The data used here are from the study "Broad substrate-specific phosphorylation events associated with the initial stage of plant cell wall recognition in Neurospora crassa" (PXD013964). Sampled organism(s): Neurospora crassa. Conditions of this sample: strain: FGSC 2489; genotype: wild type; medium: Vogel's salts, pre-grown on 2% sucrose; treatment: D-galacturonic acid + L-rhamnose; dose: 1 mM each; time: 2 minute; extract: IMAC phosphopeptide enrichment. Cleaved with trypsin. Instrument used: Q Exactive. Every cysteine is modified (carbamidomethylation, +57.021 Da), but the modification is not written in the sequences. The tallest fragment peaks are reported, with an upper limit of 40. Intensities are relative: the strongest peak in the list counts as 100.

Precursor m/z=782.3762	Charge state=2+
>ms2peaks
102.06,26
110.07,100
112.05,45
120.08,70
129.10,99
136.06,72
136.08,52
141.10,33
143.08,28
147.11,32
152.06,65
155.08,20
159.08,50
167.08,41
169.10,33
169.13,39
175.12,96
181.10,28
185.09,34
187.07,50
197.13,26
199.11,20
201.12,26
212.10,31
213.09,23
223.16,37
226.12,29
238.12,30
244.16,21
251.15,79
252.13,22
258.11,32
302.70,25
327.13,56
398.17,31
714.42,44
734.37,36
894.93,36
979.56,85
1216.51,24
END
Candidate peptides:
- DAASAAPVS(ph)PIESLR (highly likely)
Elemental formula: C63H107N18O26P | Monoisotopic mass: 1562.7342 Da | Precursor mass error: +2.4 ppm | Intensity explained: 27% | Cleavages seen: 4 of 14 | Protein match: F1F0 ATP synthase assembly protein Atp10 (NCU02705, Q7SH24) | Position in protein: 60-74 | Neutral mass: 1562.738 Da | Residues the ladder does not order: D1-A2, S4-S9, P10-L14
Peak identities: 102.06 (imm E) | 159.08 (a2) | 175.12 (y1) | 187.07 (b2) | 258.11 (b3) | 327.13 (b4-H2O) | 398.17 (b5-H2O) | 714.42 (y6) | 979.56 (y9-H3PO4)